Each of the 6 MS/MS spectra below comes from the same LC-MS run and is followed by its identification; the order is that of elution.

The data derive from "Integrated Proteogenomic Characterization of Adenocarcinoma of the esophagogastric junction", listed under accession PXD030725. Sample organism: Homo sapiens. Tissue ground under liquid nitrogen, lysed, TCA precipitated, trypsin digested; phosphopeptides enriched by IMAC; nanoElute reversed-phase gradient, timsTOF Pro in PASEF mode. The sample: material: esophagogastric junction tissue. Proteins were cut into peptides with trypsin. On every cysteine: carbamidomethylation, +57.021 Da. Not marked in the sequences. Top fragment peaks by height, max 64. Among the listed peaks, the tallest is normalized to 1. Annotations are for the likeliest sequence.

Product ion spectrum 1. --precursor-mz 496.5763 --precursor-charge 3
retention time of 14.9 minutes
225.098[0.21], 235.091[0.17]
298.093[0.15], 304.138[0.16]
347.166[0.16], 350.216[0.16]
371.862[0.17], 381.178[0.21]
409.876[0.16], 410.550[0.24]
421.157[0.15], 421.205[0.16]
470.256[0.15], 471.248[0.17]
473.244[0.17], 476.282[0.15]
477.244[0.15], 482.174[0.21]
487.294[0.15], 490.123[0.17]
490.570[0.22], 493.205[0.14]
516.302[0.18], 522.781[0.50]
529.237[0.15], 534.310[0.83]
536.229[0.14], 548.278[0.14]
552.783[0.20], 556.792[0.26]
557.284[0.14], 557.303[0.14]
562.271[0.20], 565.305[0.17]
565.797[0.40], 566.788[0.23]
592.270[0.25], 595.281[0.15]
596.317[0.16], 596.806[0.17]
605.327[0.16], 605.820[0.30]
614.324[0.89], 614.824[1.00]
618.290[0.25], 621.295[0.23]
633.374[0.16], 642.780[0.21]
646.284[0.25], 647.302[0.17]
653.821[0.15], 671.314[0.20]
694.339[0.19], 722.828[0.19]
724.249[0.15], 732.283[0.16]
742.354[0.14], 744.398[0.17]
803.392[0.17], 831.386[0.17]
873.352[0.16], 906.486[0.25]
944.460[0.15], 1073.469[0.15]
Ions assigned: y4 at 534.310; y5 +V at 633.374; y7 +CL at 906.486; y9²⁺ +SH at 565.797; y10²⁺ +P at 614.324; b11²⁺ at 671.314; y4-H2O at 516.302; y9-H2O²⁺ at 556.792; y9-NH3²⁺ at 557.284; y10-H2O²⁺ at 605.327; y10-NH3²⁺ at 605.820; b6-H2O at 724.249; b9-H2O at 1073.469; prec-H2O³⁺ at 490.570; int LVH at 350.216; y10²⁺ isotope at 614.824
Candidate sequences:
1) EMPSHCLVHLHK (prob. 98%)
Modifications: only the fixed ones
Precursor error: -6.9 ppm
Matched intensity: 38%
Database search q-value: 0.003
Organism: Homo sapiens
Observed mass: 1486.707 Da

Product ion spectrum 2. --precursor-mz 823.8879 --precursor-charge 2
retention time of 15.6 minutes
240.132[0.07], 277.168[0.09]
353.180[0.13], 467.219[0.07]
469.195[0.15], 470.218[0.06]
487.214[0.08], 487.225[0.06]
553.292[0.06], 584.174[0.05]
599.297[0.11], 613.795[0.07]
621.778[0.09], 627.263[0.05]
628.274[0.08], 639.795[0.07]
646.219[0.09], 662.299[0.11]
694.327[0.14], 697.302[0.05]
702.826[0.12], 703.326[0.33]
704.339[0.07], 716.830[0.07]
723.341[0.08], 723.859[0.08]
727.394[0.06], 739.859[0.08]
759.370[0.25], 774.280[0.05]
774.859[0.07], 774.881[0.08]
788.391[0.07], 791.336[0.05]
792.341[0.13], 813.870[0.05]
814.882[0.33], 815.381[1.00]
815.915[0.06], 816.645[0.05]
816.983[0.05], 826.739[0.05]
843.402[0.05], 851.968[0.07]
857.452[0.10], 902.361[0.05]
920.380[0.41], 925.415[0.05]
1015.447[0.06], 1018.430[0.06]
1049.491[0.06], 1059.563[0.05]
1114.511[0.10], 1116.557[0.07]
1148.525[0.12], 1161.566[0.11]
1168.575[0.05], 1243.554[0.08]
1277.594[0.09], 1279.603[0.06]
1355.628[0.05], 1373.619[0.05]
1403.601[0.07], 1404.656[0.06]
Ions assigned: y5 at 662.299; y6 +E at 791.336; y7 +E at 920.380; y9 +LK at 1161.566; y11 +QD at 1404.656; y11²⁺ at 702.826; y12²⁺ +L at 759.370; b5 at 599.297; b6 +K at 727.394; b9 +EEE at 1114.511; b10 +E at 1243.554; y7-H2O at 902.361; y11-NH3²⁺ at 694.327; b3-H2O at 353.180; b4-NH3 at 469.195; prec-H2O²⁺ at 814.882; prec-NH3²⁺ at 815.381
Candidate sequences:
1) ELQDLKEEEEEQK (prob. 99%)
Modifications: none
Precursor error: -4.3 ppm
Matched intensity: 49%
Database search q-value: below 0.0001
Organism: Homo sapiens
Observed mass: 1645.761 Da

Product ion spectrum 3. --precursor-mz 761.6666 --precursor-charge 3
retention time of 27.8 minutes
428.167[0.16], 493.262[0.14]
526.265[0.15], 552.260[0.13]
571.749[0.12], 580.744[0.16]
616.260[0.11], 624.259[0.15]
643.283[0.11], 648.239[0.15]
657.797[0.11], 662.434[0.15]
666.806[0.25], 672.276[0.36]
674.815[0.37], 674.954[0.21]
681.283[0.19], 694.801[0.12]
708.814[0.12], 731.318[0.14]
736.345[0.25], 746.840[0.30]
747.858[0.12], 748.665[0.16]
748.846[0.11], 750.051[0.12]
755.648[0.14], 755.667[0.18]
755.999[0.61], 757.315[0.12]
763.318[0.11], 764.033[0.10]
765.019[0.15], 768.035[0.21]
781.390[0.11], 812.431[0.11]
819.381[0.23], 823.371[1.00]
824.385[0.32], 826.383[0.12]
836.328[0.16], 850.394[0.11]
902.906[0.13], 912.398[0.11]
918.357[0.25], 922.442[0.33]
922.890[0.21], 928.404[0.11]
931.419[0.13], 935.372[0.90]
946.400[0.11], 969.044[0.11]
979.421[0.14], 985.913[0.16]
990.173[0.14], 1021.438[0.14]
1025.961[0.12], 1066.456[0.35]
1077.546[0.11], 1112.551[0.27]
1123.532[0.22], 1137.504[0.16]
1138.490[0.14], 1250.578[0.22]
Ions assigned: y5 at 493.262; y7 +NE at 736.345; y8 +S at 823.371; y9 +V at 922.442; y11 +SN at 1123.532; y13²⁺ +PQ at 674.815; b5 at 648.239; b7 +WT at 935.372; b9²⁺ +PQ at 580.744; b10²⁺ +S at 624.259; b11²⁺ +N at 681.283; b16²⁺ at 946.400; b9-H2O²⁺ at 571.749; b11-H2O²⁺ at 672.276; prec-H2O³⁺ at 755.667; prec-NH3³⁺ at 755.999
Candidate sequences:
1) MSEHYWTPQSNVSNETSTGK (prob. 90%)
Modifications: none
Precursor error: -5.7 ppm
Matched intensity: 41%
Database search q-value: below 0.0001
Organism: Homo sapiens
Observed mass: 2281.978 Da

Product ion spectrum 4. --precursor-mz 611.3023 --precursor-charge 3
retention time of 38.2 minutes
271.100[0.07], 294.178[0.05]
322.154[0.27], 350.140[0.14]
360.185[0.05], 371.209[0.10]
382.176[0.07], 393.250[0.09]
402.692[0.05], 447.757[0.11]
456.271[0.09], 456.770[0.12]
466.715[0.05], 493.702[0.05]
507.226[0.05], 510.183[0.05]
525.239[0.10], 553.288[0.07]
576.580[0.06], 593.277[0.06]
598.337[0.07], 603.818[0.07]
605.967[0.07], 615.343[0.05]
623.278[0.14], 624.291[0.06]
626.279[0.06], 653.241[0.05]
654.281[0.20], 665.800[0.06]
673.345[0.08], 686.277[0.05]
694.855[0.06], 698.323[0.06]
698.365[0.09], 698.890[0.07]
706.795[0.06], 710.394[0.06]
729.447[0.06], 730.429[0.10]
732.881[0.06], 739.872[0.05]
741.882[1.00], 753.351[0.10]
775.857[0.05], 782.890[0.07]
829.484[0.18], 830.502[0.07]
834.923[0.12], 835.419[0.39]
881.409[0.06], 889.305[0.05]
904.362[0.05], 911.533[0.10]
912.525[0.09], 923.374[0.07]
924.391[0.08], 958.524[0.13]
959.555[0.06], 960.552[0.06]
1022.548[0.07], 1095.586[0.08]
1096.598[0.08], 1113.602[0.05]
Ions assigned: y8 at 829.484; y9 +E at 958.524; y10 +H at 1095.586; y13²⁺ +SNV at 698.365; y14²⁺ +S at 741.882; y15²⁺ +W at 834.923; y14-H2O²⁺ at 732.881; b8-NH3²⁺ at 493.702; a2 at 322.154; y10 isotope at 1096.598
Candidate sequences:
1) YWSSNVHEVQGAVLSR (prob. 90%)
Modifications: none
Precursor error: -8.8 ppm
Matched intensity: 32%
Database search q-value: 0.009
Organism: Homo sapiens
Observed mass: 1830.885 Da

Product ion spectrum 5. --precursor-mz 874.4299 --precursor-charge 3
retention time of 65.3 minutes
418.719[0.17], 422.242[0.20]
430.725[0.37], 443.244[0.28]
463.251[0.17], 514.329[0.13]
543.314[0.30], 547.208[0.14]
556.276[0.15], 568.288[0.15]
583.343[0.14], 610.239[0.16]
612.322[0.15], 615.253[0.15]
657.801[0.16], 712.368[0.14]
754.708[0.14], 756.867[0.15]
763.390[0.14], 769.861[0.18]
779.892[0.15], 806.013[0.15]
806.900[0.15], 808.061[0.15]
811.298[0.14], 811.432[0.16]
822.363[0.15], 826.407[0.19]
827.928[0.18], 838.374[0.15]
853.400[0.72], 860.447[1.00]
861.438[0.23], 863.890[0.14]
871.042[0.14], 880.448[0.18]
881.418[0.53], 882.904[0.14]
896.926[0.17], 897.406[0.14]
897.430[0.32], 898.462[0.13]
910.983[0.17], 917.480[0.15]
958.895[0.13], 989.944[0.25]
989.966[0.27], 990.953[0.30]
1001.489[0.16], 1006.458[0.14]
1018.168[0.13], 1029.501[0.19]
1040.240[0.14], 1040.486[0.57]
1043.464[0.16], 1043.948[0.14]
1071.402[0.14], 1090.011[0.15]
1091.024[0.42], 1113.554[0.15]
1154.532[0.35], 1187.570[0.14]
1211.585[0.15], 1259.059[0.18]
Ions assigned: y8 at 763.390; y9 +P at 860.447; y9²⁺ at 430.725; y16²⁺ at 853.400; y17²⁺ +S at 896.926; y18²⁺ +W at 989.966; y19²⁺ +T at 1040.486; y20²⁺ +V at 1090.011; y21²⁺ +E at 1154.532; b4 at 443.244; b15²⁺ at 881.418; b7-H2O at 811.432; b8-H2O at 898.462; y17²⁺ isotope at 897.430
Candidate sequences:
1) LSLEVTWSPFDKDDQPSAASSVNK (prob. 90%)
Modifications: none
Precursor error: +0.8 ppm
Matched intensity: 38%
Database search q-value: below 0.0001
Organism: Homo sapiens
Observed mass: 2620.268 Da

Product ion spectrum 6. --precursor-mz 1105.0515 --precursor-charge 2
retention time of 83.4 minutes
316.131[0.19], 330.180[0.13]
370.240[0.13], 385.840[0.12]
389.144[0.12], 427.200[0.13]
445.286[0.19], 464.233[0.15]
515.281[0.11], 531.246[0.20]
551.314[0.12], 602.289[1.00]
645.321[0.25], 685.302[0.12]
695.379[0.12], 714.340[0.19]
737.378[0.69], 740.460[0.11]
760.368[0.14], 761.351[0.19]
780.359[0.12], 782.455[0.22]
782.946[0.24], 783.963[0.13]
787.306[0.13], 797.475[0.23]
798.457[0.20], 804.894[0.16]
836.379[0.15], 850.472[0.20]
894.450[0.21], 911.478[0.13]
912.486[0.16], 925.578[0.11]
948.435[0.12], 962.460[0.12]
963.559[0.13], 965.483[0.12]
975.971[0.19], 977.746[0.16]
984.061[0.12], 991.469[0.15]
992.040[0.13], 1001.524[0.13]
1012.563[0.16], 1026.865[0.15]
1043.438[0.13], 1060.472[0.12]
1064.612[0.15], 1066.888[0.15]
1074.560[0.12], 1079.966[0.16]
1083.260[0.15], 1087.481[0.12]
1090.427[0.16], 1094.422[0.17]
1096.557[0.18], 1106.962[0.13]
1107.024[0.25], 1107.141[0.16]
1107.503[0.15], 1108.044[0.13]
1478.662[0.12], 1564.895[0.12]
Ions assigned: y4 at 551.314; y6 +GE at 737.378; y7 +I at 850.472; y8 +L at 963.559; b9 at 1060.472; b6-H2O at 685.302; b9-NH3 at 1043.438; prec-NH3²⁺ at 1096.557
Candidate sequences:
1) EAQTLCDELSVLIGEQYLK (prob. 90%)
Modifications: only the fixed ones
Precursor error: -4.5 ppm
Matched intensity: 15%
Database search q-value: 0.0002
Organism: Homo sapiens
Observed mass: 2208.088 Da